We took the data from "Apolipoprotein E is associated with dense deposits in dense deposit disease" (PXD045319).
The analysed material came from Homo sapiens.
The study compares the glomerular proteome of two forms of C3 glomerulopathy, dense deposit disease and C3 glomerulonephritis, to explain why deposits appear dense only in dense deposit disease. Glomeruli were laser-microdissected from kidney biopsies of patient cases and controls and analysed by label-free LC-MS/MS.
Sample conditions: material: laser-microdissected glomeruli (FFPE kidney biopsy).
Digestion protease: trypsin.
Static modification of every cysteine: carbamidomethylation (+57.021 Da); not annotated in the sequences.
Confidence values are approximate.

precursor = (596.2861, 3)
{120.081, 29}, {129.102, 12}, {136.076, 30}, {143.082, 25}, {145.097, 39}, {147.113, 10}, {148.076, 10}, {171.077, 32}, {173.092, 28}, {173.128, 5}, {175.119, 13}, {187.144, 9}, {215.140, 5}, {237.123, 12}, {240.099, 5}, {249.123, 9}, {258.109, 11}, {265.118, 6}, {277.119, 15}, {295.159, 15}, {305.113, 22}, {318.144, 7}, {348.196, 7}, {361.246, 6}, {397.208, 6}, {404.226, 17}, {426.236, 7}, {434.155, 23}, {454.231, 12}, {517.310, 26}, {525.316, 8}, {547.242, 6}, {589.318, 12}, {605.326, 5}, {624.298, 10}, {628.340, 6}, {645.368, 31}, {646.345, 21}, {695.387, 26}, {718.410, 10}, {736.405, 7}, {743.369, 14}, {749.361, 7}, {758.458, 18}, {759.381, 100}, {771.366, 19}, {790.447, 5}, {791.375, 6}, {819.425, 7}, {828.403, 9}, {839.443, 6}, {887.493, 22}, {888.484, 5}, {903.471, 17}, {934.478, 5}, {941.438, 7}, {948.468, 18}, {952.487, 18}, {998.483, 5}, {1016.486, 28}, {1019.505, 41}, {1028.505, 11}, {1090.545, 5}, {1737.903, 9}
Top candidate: GP[+15.9949]P[+15.9949]GLP[+15.9949]GFP[+15.9949]GSP[+15.9949]GPM[+15.9949]GIR - 55% / GP[+15.9949]P[+15.9949]GLP[+15.9949]GFP[+15.9949]GSP[+15.9949]GP[+15.9949]MGIR - 20%
The site of the modification is ambiguous.
Precursor neutral mass: 1785.836 Da
Ions assigned under the best match: Imm-F 120.081, a2 143.082, b2 171.077, y1 175.119, internal P[+15.9949]GS-H2O 240.099, internal P[+15.9949]GS 258.109, y5++ 295.159, internal P[+15.9949]GF 318.144, internal P[+15.9949]P[+15.9949]GL 397.208, a5 426.236, b5 454.231, y5-CH4SO 525.316, y5 589.318, b7 624.298, y6 646.345, y7-CH4SO 695.387, y15-H2O++ 743.369, y7 759.381, b8 771.366, y8-H2O 828.403, y9-CH4SO 839.443, b10 941.438, y10-CH4SO 952.487, y10-H2O 998.483, y10 1016.486